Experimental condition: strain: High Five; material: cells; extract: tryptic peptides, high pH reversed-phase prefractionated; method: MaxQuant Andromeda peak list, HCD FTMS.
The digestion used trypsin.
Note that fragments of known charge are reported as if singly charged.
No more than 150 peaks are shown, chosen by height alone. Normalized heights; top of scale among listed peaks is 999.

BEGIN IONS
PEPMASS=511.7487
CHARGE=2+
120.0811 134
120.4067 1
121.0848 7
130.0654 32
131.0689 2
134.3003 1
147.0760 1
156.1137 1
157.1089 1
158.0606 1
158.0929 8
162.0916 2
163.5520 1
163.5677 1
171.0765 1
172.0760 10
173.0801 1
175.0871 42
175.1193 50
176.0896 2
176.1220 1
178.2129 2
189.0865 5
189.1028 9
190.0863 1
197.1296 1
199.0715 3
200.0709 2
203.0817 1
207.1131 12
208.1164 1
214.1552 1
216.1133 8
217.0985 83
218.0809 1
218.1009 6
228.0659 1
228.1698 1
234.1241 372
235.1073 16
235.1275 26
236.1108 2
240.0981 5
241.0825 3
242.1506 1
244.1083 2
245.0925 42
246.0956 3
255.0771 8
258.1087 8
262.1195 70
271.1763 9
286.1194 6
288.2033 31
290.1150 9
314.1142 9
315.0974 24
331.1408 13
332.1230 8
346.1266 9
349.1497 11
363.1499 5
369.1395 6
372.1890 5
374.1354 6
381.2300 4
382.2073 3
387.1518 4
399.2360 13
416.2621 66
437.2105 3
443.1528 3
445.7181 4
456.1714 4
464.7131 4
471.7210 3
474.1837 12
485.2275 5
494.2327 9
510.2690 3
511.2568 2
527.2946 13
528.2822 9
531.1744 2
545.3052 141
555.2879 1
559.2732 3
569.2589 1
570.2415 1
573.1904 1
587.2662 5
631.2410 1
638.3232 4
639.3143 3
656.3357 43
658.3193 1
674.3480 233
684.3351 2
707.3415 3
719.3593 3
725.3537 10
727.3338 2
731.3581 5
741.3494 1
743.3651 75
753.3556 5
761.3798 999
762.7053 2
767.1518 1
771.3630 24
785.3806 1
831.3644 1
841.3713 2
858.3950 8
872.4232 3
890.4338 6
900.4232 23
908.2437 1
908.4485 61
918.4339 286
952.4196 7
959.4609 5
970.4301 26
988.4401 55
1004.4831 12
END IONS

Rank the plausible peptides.
NFSEEQLR
Certainty: very high

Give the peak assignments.
120.08 Imm-F, 121.08 Imm-F isotope, 157.11 y1-H2O, 158.09 y1-NH3, 175.12 y1, 176.12 y1 isotope, 207.11 FS-CO internal, 208.12 FS-CO internal isotope, 214.16 QL-CO internal, 217.10 FS-H2O internal, 218.10 FS-H2O internal isotope, 234.12 a2, 235.11 FS internal, 235.13 a2 isotope, 236.11 FS internal isotope, 240.10 EQ-H2O internal, 242.15 QL internal, 244.11 b2-H2O, 245.09 b2-NH3, 246.10 b2-NH3 isotope, 258.11 EQ internal, 262.12 b2, 271.18 y2-NH3, 288.20 y2, 331.14 b3-H2O, 332.12 b3-NH3, 346.13 SEE internal, 349.15 b3, 369.14 EEQ-H2O internal, 372.19 y6-H2O++, 387.15 EEQ internal, 399.24 y3-NH3, 416.26 y3, 445.72 y7-H2O++, 474.18 SEEQ internal, 527.29 y4-H2O, 528.28 y4-NH3, 545.31 y4, 656.34 y5-H2O, 674.35 y5, 743.37 y6-H2O, 761.38 y6, 890.43 y7-H2O, 908.45 y7

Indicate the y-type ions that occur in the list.
y1, y2, y3, y4, y5, y6 and y7.

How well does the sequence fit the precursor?
The calculated m/z equals 511.7487; accordingly, the error equals 0.0 ppm.